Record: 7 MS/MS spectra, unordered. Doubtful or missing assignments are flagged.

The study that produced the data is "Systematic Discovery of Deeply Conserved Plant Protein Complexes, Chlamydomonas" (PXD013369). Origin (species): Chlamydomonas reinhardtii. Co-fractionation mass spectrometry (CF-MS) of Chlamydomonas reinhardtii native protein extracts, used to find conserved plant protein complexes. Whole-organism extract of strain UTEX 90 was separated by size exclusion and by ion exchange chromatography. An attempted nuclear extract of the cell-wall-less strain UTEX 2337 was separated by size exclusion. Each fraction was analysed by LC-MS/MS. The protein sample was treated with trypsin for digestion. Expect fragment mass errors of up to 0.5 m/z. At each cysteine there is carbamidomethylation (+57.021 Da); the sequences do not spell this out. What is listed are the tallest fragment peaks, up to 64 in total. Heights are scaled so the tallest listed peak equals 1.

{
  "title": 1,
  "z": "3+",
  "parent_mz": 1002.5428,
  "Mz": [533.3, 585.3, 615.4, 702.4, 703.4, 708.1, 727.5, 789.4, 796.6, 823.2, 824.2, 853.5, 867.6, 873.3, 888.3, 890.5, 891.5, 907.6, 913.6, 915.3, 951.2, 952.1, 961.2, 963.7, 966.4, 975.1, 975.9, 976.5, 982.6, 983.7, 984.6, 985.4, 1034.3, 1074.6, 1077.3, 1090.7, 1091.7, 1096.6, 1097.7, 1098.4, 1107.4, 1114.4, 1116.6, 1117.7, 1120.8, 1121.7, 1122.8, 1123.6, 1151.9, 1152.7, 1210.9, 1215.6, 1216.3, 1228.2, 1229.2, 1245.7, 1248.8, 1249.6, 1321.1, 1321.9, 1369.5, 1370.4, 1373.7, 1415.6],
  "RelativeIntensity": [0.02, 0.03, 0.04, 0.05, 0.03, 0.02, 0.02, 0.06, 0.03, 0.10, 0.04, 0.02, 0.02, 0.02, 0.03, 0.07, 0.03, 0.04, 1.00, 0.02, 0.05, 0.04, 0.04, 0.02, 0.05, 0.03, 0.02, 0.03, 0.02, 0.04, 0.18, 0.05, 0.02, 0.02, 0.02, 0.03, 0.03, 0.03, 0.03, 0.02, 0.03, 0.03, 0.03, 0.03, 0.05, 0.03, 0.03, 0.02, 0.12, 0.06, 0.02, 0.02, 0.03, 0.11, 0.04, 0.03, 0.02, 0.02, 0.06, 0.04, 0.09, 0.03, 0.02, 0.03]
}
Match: GPLPPLQGPARPPLAQPQFALSADGAGAPGR at M+1
Estimated probability: 80%
Identified fragments:
y7 585.3
y28+++ 913.6
y20++ 961.2
b22++ 1117.7
y24++ 1151.9
b24++ 1210.9
y25++ 1215.6
y28++ 1369.5

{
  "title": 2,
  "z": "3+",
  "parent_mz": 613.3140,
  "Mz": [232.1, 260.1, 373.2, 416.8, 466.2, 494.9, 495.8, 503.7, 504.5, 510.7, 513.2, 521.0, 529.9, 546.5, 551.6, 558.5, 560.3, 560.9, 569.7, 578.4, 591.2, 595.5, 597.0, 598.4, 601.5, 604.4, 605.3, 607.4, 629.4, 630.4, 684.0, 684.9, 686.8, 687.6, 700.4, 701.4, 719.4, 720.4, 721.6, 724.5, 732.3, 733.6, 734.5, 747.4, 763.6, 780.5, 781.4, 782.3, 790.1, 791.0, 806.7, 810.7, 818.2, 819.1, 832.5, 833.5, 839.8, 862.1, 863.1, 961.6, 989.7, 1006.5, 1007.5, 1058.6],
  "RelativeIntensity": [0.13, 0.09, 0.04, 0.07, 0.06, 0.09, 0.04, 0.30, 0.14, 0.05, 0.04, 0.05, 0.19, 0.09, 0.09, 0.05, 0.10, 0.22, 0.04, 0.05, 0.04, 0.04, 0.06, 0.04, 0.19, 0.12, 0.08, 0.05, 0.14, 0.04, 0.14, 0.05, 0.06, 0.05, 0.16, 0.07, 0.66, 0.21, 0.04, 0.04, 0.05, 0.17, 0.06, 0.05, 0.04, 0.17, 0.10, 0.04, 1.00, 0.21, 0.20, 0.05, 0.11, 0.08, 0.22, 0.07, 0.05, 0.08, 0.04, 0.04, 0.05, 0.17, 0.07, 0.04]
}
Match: CVLVHGGGPEIN[Deamidated]SWLAK
Estimated probability: 90%
Modified residues: deamidation on N12 | Mass error: +0.5 ppm | Bond coverage: 9 of 16 | Protein's organism: Chlamydomonas reinhardtii
Identified fragments:
a2 232.1
b2 260.1
b3 373.2
y7++ 416.8
b10-H2O++ 494.9
b10++ 503.7
y9++ 529.9
y10++ 558.5
b11++ or y16+++ 560.3
y5 604.4
y13++ 684.0
y6 719.4
y6 M+1 720.4
y14++ 733.6
b8 780.5
b8 M+1 781.4
y15++ 790.1
y7 832.5
y7 M+1 833.5
y8 961.6
b10 1006.5
b10 M+1 1007.5
y9 1058.6

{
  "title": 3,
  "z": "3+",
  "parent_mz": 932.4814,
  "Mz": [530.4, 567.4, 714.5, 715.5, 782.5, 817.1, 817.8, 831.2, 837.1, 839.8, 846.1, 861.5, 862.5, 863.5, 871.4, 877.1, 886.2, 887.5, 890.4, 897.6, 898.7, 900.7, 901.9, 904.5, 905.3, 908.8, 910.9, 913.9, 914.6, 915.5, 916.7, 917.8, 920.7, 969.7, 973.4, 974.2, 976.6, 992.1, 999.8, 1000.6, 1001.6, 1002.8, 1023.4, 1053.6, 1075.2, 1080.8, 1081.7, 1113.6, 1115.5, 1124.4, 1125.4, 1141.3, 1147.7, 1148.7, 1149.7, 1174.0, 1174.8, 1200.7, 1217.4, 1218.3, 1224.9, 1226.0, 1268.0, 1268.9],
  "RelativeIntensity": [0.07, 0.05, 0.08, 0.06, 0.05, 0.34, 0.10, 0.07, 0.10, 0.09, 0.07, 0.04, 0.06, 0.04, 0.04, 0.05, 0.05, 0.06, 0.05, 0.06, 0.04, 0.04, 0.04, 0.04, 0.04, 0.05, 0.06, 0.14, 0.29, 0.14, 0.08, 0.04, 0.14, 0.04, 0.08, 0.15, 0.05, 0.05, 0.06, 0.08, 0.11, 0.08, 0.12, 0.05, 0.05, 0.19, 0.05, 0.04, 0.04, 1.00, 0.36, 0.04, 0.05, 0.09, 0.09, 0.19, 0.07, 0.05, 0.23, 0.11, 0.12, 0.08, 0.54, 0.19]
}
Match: FLTSVSDVDGLFTLVSNPFGSHVVEK at M+1
Estimated probability: 95%
Modified residues: none | Bond coverage: 9 of 25 | Protein's organism: Chlamydomonas reinhardtii
Identified fragments:
b5-H2O 530.4
y16++ 887.5
y19++ 1023.4
y20++ 1080.8
y10 1113.6
y21++ 1124.4
y22++ 1174.0
y11 1200.7
y23++ 1217.4
y24++ 1268.0

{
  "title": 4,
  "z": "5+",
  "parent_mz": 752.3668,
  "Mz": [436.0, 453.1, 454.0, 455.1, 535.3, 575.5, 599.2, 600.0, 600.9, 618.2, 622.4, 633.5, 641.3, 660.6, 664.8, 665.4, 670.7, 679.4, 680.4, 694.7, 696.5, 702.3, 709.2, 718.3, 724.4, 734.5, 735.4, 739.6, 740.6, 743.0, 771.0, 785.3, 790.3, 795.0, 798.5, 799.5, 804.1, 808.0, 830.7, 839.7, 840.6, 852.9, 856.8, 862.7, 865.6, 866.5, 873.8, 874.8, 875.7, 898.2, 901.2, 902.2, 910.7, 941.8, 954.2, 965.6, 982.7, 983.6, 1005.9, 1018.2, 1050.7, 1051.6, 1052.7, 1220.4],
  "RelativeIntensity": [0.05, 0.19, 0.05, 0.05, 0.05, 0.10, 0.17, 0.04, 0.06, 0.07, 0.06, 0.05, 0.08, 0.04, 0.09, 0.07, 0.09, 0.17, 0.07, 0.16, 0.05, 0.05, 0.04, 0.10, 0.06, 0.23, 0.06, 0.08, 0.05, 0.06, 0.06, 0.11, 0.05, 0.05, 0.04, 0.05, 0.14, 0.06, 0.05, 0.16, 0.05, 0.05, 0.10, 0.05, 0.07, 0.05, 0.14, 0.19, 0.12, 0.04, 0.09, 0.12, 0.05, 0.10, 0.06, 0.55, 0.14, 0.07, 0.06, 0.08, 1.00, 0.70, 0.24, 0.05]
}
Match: KPQDN[Deamidated]GSASEKPVQQQAGSAAAESAKPTGAWGSGPSFK
Estimated probability: 90%
Runners-up: KPQ[Deamidated]DNGSASEKPVQQQAGSAAAESAKPTGAWGSGPSFK 5%
These differ only in where the modification sits.
Modified residues: deamidation on N5 | Mass error: -0.1 ppm | Bond coverage: 16 of 37 | Protein's organism: Chlamydomonas reinhardtii
Identified fragments for the leading candidate:
y5 535.3
y6 622.4
b6 641.3
b20+++ or b13++ 670.7
y7 679.4
y7 M+1 680.4
b21+++ 694.7
b22+++ 718.3
b14++ 734.5
y15++ 739.6
b8 799.5
y16++ 804.1
y17++ 839.7
b26+++ 856.8
y8 865.6
y8 M+1 866.5
y19++ 910.7
b29+++ 941.8
y20++ 954.2
b30+++ 965.6
y21++ 982.7
y22++ 1018.2

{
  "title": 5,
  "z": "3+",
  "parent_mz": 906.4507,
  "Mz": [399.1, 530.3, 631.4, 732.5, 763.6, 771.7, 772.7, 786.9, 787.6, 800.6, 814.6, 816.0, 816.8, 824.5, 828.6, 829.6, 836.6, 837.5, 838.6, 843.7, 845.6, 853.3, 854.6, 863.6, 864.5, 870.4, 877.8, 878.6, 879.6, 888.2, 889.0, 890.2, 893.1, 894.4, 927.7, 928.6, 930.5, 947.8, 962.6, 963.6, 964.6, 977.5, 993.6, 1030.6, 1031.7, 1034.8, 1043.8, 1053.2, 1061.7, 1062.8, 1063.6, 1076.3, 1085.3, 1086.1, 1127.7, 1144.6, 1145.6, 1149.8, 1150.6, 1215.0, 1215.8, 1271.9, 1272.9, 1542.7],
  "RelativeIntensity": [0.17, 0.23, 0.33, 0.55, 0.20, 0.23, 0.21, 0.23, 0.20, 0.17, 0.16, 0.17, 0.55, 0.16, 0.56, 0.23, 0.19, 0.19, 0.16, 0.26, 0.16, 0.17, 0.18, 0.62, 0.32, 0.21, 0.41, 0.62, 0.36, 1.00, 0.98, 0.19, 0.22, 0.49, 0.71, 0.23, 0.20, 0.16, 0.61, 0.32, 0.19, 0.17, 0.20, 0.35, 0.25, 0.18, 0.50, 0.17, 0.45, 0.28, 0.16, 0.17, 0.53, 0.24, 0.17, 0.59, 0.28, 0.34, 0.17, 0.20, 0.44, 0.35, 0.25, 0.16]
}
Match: CGLQTGDANLNPDADIVVMTTEILR at M+1
Estimated probability: 90%
Modified residues: only the fixed ones | Bond coverage: 11 of 24 | Protein's organism: Chlamydomonas reinhardtii
Identified fragments:
y4 530.3
y5 631.4
y6 732.5
y14++ 786.9
b16++ 828.6
y7-H2O 845.6
y7 863.6
y7 M+1 864.5
b17++ 877.8
b18++ 927.7
y8 962.6
y8 M+1 963.6
b10 1030.6
b10 M+1 1031.7
b20-H2O++ 1034.8
b20++ 1043.8
y9 1061.7
y9 M+1 1062.8
b21-H2O++ 1085.3
b11 1144.6
b11 M+1 1145.6
b22-H2O++ 1149.8
b23++ 1215.0
b24++ 1271.9
b15 1542.7

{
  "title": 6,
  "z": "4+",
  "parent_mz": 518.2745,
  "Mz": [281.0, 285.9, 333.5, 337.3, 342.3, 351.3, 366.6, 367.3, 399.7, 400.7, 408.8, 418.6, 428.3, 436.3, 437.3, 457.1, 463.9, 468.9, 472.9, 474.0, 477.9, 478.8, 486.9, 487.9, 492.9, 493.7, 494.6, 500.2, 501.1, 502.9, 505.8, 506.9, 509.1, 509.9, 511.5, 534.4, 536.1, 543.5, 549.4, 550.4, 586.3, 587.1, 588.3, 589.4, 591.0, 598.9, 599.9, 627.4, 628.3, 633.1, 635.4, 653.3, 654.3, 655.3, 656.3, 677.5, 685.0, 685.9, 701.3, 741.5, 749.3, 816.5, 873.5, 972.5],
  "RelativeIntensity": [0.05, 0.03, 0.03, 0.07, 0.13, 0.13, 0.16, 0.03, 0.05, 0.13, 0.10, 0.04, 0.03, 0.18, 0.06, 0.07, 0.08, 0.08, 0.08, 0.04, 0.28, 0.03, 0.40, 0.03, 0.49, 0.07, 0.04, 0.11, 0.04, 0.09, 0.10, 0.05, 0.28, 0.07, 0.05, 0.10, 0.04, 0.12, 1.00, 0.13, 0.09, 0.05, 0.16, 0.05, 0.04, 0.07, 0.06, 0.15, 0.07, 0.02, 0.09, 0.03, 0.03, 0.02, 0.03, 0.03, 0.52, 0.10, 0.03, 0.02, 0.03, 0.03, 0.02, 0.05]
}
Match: TRTQTLDGVIIAAHGADSSR at M+1
Estimated probability: 99%
Modified residues: none | Bond coverage: 8 of 19 | Protein's organism: Chlamydomonas reinhardtii
Identified fragments:
b6++ 351.3
y11+++ 366.6
y8++ 400.7
b7++ 408.8
y9++ 436.3
y4 463.9
b4 or b9++ 486.9
y10++ 492.9
b10++ 543.5
y11++ 549.4
b5 588.3
b5 M+1 589.4
y13++ 627.4
b12++ 635.4
y14++ 685.0
b6 701.3

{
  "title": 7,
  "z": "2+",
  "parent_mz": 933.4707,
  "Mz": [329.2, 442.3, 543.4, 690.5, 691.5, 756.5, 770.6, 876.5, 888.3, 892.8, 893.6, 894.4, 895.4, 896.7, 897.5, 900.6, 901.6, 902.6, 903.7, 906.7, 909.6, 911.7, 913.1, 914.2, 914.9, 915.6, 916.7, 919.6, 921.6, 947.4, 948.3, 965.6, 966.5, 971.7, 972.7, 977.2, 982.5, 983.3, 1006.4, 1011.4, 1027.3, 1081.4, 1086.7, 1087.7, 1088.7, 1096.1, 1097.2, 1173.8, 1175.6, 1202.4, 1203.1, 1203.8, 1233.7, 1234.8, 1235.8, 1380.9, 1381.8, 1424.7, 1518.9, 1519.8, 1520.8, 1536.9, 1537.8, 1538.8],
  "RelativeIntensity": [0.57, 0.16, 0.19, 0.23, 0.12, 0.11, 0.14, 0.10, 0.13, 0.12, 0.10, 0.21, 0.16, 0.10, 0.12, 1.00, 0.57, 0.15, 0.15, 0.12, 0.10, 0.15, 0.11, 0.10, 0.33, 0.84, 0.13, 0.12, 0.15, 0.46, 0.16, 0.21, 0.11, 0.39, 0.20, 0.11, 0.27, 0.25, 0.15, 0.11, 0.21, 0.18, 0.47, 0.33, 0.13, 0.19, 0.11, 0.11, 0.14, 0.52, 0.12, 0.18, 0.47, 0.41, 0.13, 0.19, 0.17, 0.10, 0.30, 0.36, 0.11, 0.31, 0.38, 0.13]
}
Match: FSSYFFDAPIFTIPGR at M+1
Estimated probability: 99%
Modified residues: none | Bond coverage: 9 of 15 | Protein's organism: Chlamydomonas reinhardtii
Identified fragments:
y3 329.2
y4 442.3
y5 543.4
y6 690.5
y6 M+1 691.5
b7-H2O 876.5
b7 894.4
y8 900.6
y8 M+1 901.6
b8 965.6
b8 M+1 966.5
y9 971.7
y9 M+1 972.7
y10 1086.7
y10 M+1 1087.7
b10 1175.6
y11 1233.7
y11 M+1 1234.8
y12 1380.9
y12 M+1 1381.8
b13-H2O 1518.9
b13 1536.9